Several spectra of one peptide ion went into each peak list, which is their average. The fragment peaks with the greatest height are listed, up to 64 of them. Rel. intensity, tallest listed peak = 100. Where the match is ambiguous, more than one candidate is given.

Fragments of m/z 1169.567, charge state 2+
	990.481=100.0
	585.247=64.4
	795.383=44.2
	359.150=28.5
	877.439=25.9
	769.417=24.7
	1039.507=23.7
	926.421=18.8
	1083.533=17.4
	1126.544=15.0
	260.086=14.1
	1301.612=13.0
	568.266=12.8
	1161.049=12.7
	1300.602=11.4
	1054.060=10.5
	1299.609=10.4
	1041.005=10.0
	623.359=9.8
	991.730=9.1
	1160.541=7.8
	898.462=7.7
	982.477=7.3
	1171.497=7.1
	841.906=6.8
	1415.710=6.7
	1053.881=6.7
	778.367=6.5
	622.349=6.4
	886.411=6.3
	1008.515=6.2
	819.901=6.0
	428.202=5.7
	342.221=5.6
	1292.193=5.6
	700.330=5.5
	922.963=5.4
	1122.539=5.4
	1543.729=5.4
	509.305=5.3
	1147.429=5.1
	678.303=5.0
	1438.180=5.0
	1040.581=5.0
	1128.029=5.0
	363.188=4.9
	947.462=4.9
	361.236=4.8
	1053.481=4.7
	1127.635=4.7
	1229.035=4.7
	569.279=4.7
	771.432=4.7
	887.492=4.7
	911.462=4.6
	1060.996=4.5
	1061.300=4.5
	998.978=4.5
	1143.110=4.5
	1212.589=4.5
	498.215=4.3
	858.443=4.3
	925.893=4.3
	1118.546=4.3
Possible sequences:
1. SGDVPEPIMLSEGQEFNFTIK (confident, 99%)
PTMs: none | Calculated monoisotopic mass: 2337.1199 Da | Intensity explained: 66% | Residues whose order the peaks leave open: S1-D3, P5-E6, P7-I8, G13-Q14, N17-F18, T19-K21
Peak labels:
361.24 y3
622.35 y5
769.42 y6
898.46 y7
1083.53 y9
1212.59 y10
1299.61 y11
1543.73 y13
877.44 y15²⁺
990.48 y17²⁺
260.09 b3
359.15 b4
585.25 b6
795.38 b8
926.42 b9
1039.51 b10
1126.54 b11
1008.52 y8-H2O
819.90 y14-H2O²⁺
1160.54 parent-H2O²⁺
1161.05 parent-NH3²⁺
1300.60 y11 M+1
1301.61 y11 M+2

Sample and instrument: Taxonomy: Zea mays. Dissociation method: CID.